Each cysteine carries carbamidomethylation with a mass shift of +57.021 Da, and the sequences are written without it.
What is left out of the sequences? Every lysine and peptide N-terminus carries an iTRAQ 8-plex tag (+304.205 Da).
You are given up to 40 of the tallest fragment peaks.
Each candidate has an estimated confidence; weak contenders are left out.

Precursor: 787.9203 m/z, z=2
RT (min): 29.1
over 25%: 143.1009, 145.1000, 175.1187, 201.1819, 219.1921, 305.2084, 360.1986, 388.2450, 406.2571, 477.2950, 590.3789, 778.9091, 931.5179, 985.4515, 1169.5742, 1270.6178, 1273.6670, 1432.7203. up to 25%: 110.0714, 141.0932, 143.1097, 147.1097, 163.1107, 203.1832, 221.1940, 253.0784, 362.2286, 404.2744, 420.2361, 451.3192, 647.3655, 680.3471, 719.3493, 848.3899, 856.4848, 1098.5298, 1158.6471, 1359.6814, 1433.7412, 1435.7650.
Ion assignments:
ion	m/z
imm H	110.07
y1	175.12
y3	360.20
b1	406.26
b2	477.30
b3	590.38
y6	719.35
precursor-H2O++	778.91
y7	848.39
b5	856.48
y8	985.45
y9	1098.53
y10	1169.57
Call: TAIHEVMEQGR - 0.99
Calculated monoisotopic mass: 1573.8189 Da | Mass error: +4.5 ppm | Matched intensity: 33% | Protein match: DNA replication licensing factor MCM3 (C7M84_014359, A0A423STN1) | Location: 421-431 | Taxon: Penaeus vannamei | Residues the ladder does not order: V6-E8, Q9-G10

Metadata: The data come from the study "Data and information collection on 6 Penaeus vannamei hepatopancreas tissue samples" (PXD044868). The analysed material came from Penaeus vannamei. Sample conditions: material: hepatopancreas; treatment: white spot syndrome virus infection; time: 12 h post infection. The proteins had been digested by trypsin. The mass spectrometer was Q Exactive HF.